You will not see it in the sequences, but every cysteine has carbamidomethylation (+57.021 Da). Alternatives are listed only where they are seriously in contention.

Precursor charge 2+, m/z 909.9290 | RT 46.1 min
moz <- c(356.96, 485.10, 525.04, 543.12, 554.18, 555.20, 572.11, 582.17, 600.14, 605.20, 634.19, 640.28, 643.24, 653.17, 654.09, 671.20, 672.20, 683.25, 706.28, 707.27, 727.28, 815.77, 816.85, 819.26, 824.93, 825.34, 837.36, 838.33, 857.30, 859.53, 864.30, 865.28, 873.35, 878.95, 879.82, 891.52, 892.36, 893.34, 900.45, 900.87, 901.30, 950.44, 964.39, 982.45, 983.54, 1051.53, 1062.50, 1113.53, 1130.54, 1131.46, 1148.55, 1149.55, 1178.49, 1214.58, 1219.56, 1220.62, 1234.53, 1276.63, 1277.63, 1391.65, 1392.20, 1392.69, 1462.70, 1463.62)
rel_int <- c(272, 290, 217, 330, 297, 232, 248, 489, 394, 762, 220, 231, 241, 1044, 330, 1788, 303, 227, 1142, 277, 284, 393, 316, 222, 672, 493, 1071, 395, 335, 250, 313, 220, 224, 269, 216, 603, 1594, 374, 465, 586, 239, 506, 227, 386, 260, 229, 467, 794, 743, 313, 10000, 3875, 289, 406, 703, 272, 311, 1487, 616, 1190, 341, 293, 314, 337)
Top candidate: AVADADGAPTLMTGTGQDK - secure
Modifications: none
Calculated mass: 1817.8465 Da
Share of listed intensity explained: 73%
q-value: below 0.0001
Source protein: ATP synthase gamma chain (atpG, A0A7Y2W783)
Residues whose order the peaks leave open: A1-V2, A3-D4, G14-K19
Matched peaks: 605.20 is y6, 706.28 is y7 +T, 837.36 is y8 +M, 950.44 is y9 +L, 1051.53 is y10 +T, 1148.55 is y11 +P, 1219.56 is y12 +A, 1276.63 is y13 +G, 1391.65 is y14 +D, 1462.70 is y15 +A, 824.93 is y17++ +AD, 671.20 is b8, 982.45 is b11 +PTL, 1113.53 is b12 +M, 1214.58 is b13 +T, 819.26 is y8-H2O, 1130.54 is y11-H2O, 582.17 is b7-H2O, 653.17 is b8-H2O, 964.39 is b11-H2O, 643.24 is a8, 900.87 is prec-H2O++, 654.09 is b8-H2O M+1, 672.20 is b8 M+1, 707.27 is y7 M+1, 838.33 is y8 M+1, 983.54 is b11 M+1, 1149.55 is y11 M+1, 1220.62 is y12 M+1, 1277.63 is y13 M+1, 1463.62 is y15 M+1

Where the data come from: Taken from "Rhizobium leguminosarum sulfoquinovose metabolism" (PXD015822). Organism(s): Rhizobium cf. leguminosarum. The sample: material: whole cell lysate; treatment: sulfoquinovose. For digestion, trypsin was used. The spectra come from LTQ Orbitrap Elite, and fragmentation was by CID. Expect fragment mass errors of up to 0.5 m/z.